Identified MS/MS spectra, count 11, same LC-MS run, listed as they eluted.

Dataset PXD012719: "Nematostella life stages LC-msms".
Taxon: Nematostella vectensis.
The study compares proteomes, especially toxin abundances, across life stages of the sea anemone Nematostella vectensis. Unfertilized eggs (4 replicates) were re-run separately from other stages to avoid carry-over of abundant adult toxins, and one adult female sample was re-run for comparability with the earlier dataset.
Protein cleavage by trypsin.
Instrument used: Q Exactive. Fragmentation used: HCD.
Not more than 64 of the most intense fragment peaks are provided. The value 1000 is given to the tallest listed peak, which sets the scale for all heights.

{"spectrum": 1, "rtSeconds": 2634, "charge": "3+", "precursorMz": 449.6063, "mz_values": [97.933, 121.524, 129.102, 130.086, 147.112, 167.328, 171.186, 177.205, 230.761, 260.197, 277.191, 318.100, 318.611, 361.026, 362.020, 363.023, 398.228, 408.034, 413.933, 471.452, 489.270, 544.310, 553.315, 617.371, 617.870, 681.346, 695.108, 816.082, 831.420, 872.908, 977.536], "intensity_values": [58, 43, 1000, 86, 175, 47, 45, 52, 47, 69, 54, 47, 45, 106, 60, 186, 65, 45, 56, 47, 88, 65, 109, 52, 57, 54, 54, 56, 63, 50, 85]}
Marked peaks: 147.112 (y1), 260.197 (y2), 681.346 (y5), 977.536 (y8), 489.270 (y8(2+)), 553.315 (y9(2+)), 617.371 (y10(2+)), 544.310 (b9(2+)), 129.102 (y1-18), 130.086 (y1-17), 617.870 (y10(2+)+i)
Leading candidate: LKKPAKYEEIK (confident)
Explained intensity: 60%; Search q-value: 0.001; Observed mass: 1345.797 Da; Order taken from the database: P4-K6, Y7-E9

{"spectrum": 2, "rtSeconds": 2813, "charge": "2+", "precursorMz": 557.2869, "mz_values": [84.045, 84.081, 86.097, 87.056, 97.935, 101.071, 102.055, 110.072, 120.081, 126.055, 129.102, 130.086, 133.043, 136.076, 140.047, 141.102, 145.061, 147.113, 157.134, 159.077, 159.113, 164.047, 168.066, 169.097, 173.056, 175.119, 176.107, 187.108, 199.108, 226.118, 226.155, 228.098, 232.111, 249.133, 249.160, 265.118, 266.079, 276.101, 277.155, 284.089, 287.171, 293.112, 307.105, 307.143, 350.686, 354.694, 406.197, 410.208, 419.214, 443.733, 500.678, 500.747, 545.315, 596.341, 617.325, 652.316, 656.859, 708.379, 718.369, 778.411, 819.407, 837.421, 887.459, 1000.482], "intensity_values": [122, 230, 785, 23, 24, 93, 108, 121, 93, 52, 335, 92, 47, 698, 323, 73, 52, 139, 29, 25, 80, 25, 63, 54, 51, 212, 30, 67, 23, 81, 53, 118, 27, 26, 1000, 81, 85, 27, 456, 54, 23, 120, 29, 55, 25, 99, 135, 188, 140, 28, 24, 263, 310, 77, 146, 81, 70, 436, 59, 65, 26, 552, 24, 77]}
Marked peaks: 175.119 (y1), 545.315 (y5), 708.379 (y6), 354.694 (y6(2+)), 837.421 (y7), 419.214 (y7(2+)), 1000.482 (y8), 500.747 (y8(2+)), 277.155 (b2), 406.197 (b3), 819.407 (y7-18), 410.208 (y7-18(2+)), 249.160 (a2), 265.118 (YE-28 internal), 293.112 (YE internal), 84.045 (imm E-18), 84.081 (imm K-17), 86.097 (imm L/I), 87.056 (imm N), 102.055 (imm E), 136.076 (imm Y)
Leading candidate: LYEYGANKR (confident)
Explained intensity: 66%; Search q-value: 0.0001; Observed mass: 1112.559 Da; Order taken from the database: G5-K8

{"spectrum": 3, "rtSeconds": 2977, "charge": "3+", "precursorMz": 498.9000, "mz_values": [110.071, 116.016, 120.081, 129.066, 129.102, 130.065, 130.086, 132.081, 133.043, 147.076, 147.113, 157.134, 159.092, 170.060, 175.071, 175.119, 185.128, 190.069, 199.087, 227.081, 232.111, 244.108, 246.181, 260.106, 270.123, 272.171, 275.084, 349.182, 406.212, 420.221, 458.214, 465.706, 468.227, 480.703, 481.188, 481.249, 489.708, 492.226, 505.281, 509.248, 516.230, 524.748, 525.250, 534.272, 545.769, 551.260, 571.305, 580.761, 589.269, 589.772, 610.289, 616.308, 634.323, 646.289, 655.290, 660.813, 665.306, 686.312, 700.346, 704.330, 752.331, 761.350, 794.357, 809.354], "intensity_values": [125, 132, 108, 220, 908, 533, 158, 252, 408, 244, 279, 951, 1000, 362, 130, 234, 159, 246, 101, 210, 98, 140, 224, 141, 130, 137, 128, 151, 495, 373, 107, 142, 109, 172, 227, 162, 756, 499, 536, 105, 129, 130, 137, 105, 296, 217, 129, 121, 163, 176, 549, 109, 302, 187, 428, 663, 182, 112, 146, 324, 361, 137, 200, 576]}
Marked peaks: 175.119 (y1), 534.272 (y4), 481.249 (y8(2+)), 545.769 (y9(2+)), 610.289 (y10(2+)), 660.813 (y11(2+)), 704.330 (y12(2+)), 175.071 (b2), 147.076 (a2)
Leading candidate: SSTEEVRGDVMER (confident)
Explained intensity: 15%; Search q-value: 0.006; Observed mass: 1493.678 Da; Order taken from the database: V6-D9, V10-E12

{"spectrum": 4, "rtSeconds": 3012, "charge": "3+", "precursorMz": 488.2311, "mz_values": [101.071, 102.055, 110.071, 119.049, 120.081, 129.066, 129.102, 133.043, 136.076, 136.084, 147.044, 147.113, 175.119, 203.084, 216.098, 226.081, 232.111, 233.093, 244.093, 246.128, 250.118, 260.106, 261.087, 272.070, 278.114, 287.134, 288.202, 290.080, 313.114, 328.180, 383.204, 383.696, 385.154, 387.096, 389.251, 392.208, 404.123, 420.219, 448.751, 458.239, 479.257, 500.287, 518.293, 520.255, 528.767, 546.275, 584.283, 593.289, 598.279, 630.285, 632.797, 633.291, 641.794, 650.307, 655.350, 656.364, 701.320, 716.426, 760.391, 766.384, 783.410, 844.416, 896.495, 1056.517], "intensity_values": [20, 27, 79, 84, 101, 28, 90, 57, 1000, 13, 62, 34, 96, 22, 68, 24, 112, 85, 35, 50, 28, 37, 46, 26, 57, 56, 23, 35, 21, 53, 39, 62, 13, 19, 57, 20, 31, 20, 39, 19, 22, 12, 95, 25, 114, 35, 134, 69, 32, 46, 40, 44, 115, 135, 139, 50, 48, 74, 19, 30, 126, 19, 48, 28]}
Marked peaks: 175.119 (y1), 288.202 (y2), 389.251 (y3), 518.293 (y4), 655.350 (y5), 328.180 (y5(2+)), 783.410 (y6), 392.208 (y6(2+)), 896.495 (y7), 448.751 (y7(2+)), 1056.517 (y8), 528.767 (y8(2+)), 593.289 (y9(2+)), 650.307 (y10(2+)), 278.114 (b2), 500.287 (y4-18), 766.384 (y6-17), 383.204 (y6-18(2+)), 383.696 (y6-17(2+)), 520.255 (y8-17(2+)), 584.283 (y9-18(2+)), 641.794 (y10-17(2+)), 260.106 (b2-18), 261.087 (b2-17), 250.118 (a2), 216.098 (NE-28 internal), 226.081 (NE-18 internal), 244.093 (NE internal), 272.070 (EC[Carbamidomethyl]-18 internal), 290.080 (EC[Carbamidomethyl] internal), 404.123 (NEC[Carbamidomethyl] internal), 101.071 (imm Q), 102.055 (imm E), 110.071 (imm H), 133.043 (imm C(cam)), 136.076 (imm Y)
Leading candidate: YNEC[Carbamidomethyl]IQHETLR (confident)
Explained intensity: 71%; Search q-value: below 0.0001; Observed mass: 1461.671 Da; Order taken from the database: none

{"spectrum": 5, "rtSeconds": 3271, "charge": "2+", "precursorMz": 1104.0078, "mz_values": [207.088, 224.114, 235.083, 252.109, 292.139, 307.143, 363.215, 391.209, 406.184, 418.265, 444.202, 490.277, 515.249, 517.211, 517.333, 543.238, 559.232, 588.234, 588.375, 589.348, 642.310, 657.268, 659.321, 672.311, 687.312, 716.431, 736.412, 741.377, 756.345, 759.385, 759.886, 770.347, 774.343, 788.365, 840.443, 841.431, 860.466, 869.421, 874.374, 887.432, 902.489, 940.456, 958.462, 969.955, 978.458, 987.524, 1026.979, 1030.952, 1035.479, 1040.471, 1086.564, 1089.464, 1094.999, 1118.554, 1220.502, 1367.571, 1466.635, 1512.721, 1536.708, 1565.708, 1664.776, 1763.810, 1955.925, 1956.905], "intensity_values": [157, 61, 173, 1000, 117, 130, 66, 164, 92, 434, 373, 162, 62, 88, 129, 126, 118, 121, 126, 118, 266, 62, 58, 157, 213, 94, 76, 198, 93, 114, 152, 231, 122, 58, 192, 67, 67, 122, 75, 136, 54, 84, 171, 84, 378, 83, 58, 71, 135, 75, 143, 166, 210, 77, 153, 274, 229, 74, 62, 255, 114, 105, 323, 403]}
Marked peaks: 307.143 (y2), 444.202 (y3), 559.232 (y4), 672.311 (y5), 874.374 (y7), 1089.464 (y10), 1220.502 (y11), 1367.571 (y12), 1466.635 (y13), 1565.708 (y14), 1664.776 (y15), 1955.925 (y18), 978.458 (y18(2+)), 1035.479 (y19(2+)), 252.109 (b2), 406.184 (b4), 543.238 (b5), 642.310 (b6), 741.377 (b7), 840.443 (b8), 987.524 (b9), 1118.554 (b10), 1763.810 (b17), 1030.952 (b19(2+)), 969.955 (y18-17(2+)), 235.083 (b2-17), 224.114 (a2), 515.249 (a5), 1094.999 (precursor-18(2+)), 292.139 (PGH internal), 391.209 (PGHV internal), 490.277 (PGHVV internal), 589.348 (PGHVVV internal)
Leading candidate: HNPGHVVVFMGSASDIDHC[Carbamidomethyl]K (confident)
Explained intensity: 61%; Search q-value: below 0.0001; Observed mass: 2206.001 Da; Order taken from the database: P3-G4, G11-A13, S14-D15

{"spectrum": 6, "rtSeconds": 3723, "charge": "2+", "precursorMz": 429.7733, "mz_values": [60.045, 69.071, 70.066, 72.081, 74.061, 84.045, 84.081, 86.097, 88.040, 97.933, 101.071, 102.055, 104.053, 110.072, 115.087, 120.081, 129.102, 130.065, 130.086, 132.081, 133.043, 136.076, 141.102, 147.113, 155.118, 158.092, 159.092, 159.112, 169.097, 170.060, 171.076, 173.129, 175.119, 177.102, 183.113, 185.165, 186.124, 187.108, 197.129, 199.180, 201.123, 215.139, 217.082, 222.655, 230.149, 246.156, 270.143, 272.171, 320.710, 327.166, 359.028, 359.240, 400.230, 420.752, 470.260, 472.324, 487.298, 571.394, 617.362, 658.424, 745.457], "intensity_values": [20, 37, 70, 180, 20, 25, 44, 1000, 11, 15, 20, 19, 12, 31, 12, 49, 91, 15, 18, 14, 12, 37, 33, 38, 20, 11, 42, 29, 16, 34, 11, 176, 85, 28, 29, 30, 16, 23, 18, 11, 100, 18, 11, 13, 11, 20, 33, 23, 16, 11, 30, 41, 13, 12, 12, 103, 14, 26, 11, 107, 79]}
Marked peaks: 175.119 (y1), 246.156 (y2), 359.240 (y3), 472.324 (y4), 571.394 (y5), 658.424 (y6), 745.457 (y7), 201.123 (b2), 158.092 (y1-17), 320.710 (y6-18(2+)), 183.113 (b2-18), 270.143 (b3-18), 173.129 (a2), 159.112 (SV-28 internal), 169.097 (SV-18 internal), 187.108 (SV internal), 60.045 (imm S), 72.081 (imm V), 86.097 (imm L/I)
Leading candidate: ISSVLLAR (confident)
Explained intensity: 67%; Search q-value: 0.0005; Observed mass: 857.532 Da; Order taken from the database: none

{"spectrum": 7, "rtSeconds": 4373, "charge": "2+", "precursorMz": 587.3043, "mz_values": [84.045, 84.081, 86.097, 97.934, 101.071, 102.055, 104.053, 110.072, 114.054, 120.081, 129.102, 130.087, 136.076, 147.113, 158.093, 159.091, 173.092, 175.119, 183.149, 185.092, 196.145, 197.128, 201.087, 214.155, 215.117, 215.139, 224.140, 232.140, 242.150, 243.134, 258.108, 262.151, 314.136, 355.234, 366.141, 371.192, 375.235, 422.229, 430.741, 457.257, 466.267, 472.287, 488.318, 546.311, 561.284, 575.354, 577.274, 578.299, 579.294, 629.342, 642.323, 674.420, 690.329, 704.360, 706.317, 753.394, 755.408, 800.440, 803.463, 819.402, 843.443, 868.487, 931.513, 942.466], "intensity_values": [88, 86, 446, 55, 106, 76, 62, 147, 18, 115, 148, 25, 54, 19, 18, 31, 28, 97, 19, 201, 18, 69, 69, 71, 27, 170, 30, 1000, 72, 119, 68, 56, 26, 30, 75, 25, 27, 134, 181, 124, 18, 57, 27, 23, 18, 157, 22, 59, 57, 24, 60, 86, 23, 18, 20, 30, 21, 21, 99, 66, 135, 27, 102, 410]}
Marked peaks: 175.119 (y1), 232.140 (y2), 430.741 (y7(2+)), 114.054 (b1), 185.092 (b2), 314.136 (b3), 942.466 (b8), 158.093 (y1-17), 215.117 (y2-17), 843.443 (y7-17), 422.229 (y7-17(2+)), 578.299 (precursor-18(2+)), 173.092 (AE-28 internal), 201.087 (AE internal), 629.342 (PIRFD internal), 84.045 (imm E-18), 86.097 (imm L/I), 102.055 (imm E), 120.081 (imm F)
Leading candidate: [Acetyl]-AAEPIRFDGR (fairly confident)
Explained intensity: 54%; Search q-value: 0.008; Observed mass: 1172.594 Da; Order taken from the database: P4-D8
Further peaks fit a co-eluting peptide: QLIIEASPM[Oxidation]R (2+), giving 242.150 (b2), 355.234 (b3), 577.274 (y5), 706.317 (y6), 819.402 (y7)

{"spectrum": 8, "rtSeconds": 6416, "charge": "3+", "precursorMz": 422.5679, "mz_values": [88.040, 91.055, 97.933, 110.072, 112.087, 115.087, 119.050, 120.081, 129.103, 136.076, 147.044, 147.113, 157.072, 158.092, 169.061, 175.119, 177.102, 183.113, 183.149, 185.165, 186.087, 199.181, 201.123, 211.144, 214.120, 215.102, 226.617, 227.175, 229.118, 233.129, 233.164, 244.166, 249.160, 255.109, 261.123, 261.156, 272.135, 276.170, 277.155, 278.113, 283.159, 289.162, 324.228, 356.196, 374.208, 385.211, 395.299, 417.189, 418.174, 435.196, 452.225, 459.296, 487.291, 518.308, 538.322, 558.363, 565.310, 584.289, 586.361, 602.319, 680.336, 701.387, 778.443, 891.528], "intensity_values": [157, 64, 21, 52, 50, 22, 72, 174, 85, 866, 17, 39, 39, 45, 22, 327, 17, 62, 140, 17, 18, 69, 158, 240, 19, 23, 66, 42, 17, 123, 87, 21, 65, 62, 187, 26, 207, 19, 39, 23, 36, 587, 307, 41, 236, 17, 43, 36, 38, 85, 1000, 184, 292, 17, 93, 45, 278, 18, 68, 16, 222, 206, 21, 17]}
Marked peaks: 175.119 (y1), 289.162 (y2), 452.225 (y3), 226.617 (y3(2+)), 565.310 (y4), 283.159 (y4(2+)), 680.336 (y5), 261.123 (b2), 374.208 (b3), 487.291 (b4), 586.361 (b5), 701.387 (b6), 158.092 (y1-17), 272.135 (y2-17), 435.196 (y3-17), 356.196 (b3-18), 233.129 (a2), 459.296 (a4), 558.363 (a5), 183.149 (PL-28 internal), 199.181 (LL-28 internal), 201.123 (DL-28 internal), 211.144 (PL internal), 215.102 (VD internal), 227.175 (LL internal), 229.118 (DL internal), 249.160 (LY-28 internal), 277.155 (LY internal), 278.113 (YN internal), 324.228 (PLL internal), 538.322 (PLLVD internal), 88.040 (imm D), 112.087 (imm R-17), 136.076 (imm Y)
Leading candidate: YPLLVDLYNR (confident)
Explained intensity: 85%; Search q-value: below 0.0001; Observed mass: 1264.682 Da; Order taken from the database: Y1-P2

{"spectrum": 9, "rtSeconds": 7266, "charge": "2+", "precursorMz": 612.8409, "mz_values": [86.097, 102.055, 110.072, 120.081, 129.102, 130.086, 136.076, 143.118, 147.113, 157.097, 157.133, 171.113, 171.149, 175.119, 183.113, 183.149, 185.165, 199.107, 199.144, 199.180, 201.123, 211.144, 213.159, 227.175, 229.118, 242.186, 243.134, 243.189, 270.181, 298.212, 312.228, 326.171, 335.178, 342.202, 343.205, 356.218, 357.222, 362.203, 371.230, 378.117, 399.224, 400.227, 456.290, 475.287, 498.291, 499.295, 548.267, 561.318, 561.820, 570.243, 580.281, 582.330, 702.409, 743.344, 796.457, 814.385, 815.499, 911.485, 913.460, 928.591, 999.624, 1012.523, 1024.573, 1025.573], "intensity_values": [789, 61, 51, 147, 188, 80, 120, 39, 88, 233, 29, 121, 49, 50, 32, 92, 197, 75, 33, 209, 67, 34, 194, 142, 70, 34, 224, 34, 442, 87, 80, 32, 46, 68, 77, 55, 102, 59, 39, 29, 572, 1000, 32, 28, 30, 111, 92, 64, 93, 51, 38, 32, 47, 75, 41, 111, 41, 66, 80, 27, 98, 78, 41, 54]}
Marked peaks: 175.119 (y1), 580.281 (y5), 743.344 (y6), 814.385 (y7), 913.460 (y8), 1012.523 (y9), 213.159 (b2), 312.228 (b3), 185.165 (a2), 270.181 (VVA internal), 86.097 (imm L/I), 136.076 (imm Y)
Leading candidate: VIVVAYANYGR (confident)
Explained intensity: 30%; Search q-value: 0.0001; Observed mass: 1223.667 Da; Order taken from the database: V1-I2, A7-G10

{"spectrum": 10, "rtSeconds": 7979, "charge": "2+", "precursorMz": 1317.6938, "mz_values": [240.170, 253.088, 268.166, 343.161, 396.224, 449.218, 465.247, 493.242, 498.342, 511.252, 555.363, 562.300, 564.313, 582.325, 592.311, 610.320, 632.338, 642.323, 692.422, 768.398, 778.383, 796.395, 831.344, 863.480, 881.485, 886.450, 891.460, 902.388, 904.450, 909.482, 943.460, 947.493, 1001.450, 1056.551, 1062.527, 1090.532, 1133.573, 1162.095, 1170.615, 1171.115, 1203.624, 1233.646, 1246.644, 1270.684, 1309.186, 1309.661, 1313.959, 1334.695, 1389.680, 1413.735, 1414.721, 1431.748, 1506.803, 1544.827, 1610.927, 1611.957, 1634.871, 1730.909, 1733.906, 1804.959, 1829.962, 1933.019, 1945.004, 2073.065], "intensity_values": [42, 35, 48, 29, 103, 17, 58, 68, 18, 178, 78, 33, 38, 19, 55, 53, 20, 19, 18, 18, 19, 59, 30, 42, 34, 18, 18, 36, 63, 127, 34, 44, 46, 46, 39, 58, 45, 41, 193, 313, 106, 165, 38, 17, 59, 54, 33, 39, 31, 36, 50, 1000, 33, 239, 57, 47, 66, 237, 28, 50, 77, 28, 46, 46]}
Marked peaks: 498.342 (y4), 555.363 (y5), 692.422 (y6), 863.480 (y8), 1233.646 (y11), 1334.695 (y12), 1431.748 (y13), 1544.827 (y14), 1730.909 (y15), 1829.962 (y16), 1945.004 (y17), 2073.065 (y18), 1170.615 (y21(2+)), 449.218 (b4), 562.300 (b5), 904.450 (b8), 1090.532 (b9), 1203.624 (b10), 1413.735 (y13-18), 1414.721 (y13-17), 1162.095 (y21-17(2+)), 886.450 (b8-18), 1309.186 (precursor-17(2+)), 268.166 (PGI internal), 343.161 (QDV internal), 396.224 (PGIQ internal), 511.252 (PGIQD internal), 610.320 (PGIQDV internal), 1171.115 (y21(2+)+i)
Leading candidate: FFPGIQDVWLPTPSWGNHGPILR (fairly confident)
Explained intensity: 70%; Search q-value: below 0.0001; Observed mass: 2633.373 Da; Order taken from the database: P3-G4, P13-W15, G16-N17, P20-R23
Further peaks fit a co-eluting peptide: YIC[Carbamidomethyl]EHQAVQFLLADMAIGVETAR (2+), giving 632.338 (y6), 831.344 (b6), 947.493 (y9), 1001.450 (b8), 1062.527 (y10), 1246.644 (y12), 1506.803 (y14), 1804.959 (y17), 1933.019 (y18)

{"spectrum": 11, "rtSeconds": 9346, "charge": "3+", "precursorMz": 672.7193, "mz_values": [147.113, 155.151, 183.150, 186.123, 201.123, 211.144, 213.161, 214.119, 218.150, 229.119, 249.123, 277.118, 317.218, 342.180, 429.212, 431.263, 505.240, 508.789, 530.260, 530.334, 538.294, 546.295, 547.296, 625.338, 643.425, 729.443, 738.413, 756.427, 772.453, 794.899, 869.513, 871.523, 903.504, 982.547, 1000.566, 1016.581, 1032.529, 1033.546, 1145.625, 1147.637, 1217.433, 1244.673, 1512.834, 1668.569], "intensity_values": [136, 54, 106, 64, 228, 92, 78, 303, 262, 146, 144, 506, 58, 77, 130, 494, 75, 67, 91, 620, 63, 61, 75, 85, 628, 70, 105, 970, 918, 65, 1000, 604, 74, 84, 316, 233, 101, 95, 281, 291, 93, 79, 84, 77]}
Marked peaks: 147.113 (y1), 218.150 (y2), 317.218 (y3), 431.263 (y4), 530.334 (y5), 772.453 (y7), 871.523 (y8), 1000.566 (y9), 1147.637 (y10), 903.504 (y16(2+)), 211.144 (b2), 756.427 (b7), 869.513 (b8), 1016.581 (b9), 1145.625 (b10), 201.123 (y2-17), 982.547 (y9-18), 625.338 (b6-18), 738.413 (b7-18), 183.150 (a2), 186.123 (VN-28 internal), 213.161 (LV internal), 214.119 (VN internal), 229.119 (EV internal), 249.123 (FE-28 internal), 277.118 (FE internal), 342.180 (PPF internal), 429.212 (PPFS internal), 530.260 (PPFST internal), 546.295 (PFSTL internal)
Leading candidate: IPPFSTLIFEVELVNVAK (confident)
Explained intensity: 84%; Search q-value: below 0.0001; Observed mass: 2015.136 Da; Order taken from the database: I1-P2, P3-L7, E12-L13